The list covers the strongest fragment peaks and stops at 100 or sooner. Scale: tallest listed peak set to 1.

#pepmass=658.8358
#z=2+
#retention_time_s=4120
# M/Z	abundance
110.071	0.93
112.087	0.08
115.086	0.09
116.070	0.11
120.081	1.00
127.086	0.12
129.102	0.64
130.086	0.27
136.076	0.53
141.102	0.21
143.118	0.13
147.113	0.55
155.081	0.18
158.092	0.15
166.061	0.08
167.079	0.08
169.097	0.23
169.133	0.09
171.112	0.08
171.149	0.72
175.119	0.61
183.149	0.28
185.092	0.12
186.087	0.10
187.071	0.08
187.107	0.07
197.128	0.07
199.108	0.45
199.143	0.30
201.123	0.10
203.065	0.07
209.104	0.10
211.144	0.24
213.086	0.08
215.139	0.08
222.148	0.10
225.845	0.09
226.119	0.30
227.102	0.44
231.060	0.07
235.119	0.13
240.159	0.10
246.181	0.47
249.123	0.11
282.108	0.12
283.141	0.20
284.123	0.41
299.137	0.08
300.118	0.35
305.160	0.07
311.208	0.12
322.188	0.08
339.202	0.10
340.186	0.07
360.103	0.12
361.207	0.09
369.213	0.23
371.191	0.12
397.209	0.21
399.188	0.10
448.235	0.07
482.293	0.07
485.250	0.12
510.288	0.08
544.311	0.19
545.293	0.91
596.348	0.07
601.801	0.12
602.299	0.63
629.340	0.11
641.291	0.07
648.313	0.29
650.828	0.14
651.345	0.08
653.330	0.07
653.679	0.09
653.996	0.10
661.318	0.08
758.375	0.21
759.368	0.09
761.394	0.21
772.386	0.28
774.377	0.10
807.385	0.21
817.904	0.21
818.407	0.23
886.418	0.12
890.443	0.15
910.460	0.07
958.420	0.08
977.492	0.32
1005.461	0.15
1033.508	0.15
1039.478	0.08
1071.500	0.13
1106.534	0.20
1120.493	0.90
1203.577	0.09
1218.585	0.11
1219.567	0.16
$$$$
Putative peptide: IPEGLFDPSN(deam)VK
Reliability: 0.99
Modifications: deamidation on N10; Chemical formula: C60H93N13O20; Monoisotopic mass: 1315.6660 Da; Share of listed intensity explained: 38%; Bond coverage: 10 of 11; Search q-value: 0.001; Measured neutral mass: 1315.657 Da
Fragment annotation: immonium F = 120.08; y5 = 545.29; y1-18 = 129.10; y11^2 = 602.30; y1 = 147.11; y2 = 246.18; internal PEG = 284.12; internal DPS = 300.12; y9 = 977.49; b7 = 772.39; a2 = 183.15; y1-17 = 130.09; b2 = 211.14; a4 = 369.21; y7 = 807.39; b4 = 397.21; y10 = 1106.53; b10 = 1071.50; internal DPS-18 = 282.11; internal PSN(deam)V = 399.19; y3 = 361.21; y11 = 1203.58; b5 = 510.29; a5 = 482.29; y4 = 448.24; b3 = 340.19

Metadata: The sample material stems from Homo sapiens. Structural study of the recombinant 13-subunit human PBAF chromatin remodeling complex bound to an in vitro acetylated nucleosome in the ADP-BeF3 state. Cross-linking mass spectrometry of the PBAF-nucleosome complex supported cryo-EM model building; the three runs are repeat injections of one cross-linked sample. Experimental condition: strain: Expi293F; material: purified recombinant PBAF complex bound to acetylated nucleosome; treatment: DSS cross-linking with ADP-BeF3. enzyme=trypsin. Instrument used: Q Exactive. Fragmentation used: HCD.